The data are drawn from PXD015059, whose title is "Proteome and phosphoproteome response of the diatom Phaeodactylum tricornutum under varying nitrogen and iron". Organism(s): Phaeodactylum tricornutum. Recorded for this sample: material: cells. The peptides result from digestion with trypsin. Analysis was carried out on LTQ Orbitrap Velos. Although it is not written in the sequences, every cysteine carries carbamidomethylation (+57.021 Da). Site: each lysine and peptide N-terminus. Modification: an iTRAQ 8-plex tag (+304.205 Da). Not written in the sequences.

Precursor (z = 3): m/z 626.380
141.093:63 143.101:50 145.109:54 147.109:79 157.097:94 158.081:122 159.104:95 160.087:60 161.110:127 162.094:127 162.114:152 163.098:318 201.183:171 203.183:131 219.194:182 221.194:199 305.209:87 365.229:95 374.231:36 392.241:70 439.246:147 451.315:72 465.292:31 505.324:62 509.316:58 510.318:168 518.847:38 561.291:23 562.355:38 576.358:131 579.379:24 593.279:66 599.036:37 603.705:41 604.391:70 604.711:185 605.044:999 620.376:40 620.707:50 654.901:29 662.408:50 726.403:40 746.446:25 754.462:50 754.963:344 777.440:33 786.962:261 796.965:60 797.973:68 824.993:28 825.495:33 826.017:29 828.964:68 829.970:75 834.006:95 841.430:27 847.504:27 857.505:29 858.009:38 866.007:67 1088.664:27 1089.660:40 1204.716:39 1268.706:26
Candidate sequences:
1. SIVKDM(+15.99)QK, probability 90%
PTMs: oxidation on M6
Bond coverage: 6 of 7
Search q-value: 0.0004
Source protein: Uncharacterized protein (PHATRDRAFT_33928, B7FU92)
Location: 105-112
Protein's organism: Phaeodactylum tricornutum
Observed mass: 1876.118 Da
Order not fixed by the main ion series: M6-Q7
Fragment assignments:
mz,ion
451.315,y1
726.403,y3
841.430,y4
392.241,b1
505.324,b2
604.391,b3
518.847,b4^2+
576.358,b5^2+
662.408,y3-64
605.044,precursor-64^3+
620.376,precursor-18^3+
305.209,intact tag
620.707,precursor-18^3+ 13C